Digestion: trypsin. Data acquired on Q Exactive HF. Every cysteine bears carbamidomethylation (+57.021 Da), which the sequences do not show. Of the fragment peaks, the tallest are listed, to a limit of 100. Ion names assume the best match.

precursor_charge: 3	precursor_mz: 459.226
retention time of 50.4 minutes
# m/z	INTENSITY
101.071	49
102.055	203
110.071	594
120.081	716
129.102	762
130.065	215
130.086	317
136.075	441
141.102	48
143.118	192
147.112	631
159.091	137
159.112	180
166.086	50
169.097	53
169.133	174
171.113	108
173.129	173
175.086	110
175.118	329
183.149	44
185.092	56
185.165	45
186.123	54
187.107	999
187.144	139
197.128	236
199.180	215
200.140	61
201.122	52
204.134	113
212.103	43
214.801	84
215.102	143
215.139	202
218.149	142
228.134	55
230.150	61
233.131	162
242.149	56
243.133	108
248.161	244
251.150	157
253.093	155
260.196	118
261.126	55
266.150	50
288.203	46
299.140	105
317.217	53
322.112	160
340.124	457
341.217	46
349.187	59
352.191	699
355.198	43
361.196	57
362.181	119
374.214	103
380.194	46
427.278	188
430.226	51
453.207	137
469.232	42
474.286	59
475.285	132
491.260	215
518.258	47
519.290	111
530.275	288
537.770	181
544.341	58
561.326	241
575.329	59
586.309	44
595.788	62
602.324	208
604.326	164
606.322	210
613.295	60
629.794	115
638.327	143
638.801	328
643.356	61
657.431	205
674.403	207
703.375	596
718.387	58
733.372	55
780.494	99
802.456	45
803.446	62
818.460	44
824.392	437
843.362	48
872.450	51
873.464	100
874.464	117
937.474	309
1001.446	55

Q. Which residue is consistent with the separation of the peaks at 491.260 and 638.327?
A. The gap is 147.067, which matches phenylalanine (F), residue mass 147.068.

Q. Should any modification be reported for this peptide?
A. No modifications to list.

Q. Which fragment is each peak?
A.
b2: 187.107
y1-H2O: 129.102
imm. F: 120.081
y1: 147.112
imm. H: 110.071
int(SDH): 340.124
y7: 824.392
y11 2+: 638.801
y1-NH3: 130.086
y8: 937.474
y2: 248.161
y4: 491.260
imm. E: 102.055
y9 2+: 537.770
a2: 159.112
int(SDH-H2O): 322.112
y5: 638.327
imm. W: 159.091
int(SDHL): 453.207
y11-H2O 2+: 629.794
y2-H2O: 230.150
b2-H2O: 169.097

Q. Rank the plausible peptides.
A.
1. VSDHLGEFGWTK (99%)
Likely co-fragmented peptide: MRIELEELNTK (3+), giving y4 475.285, b4 530.275, y5 604.326, b5 643.356, y6 733.372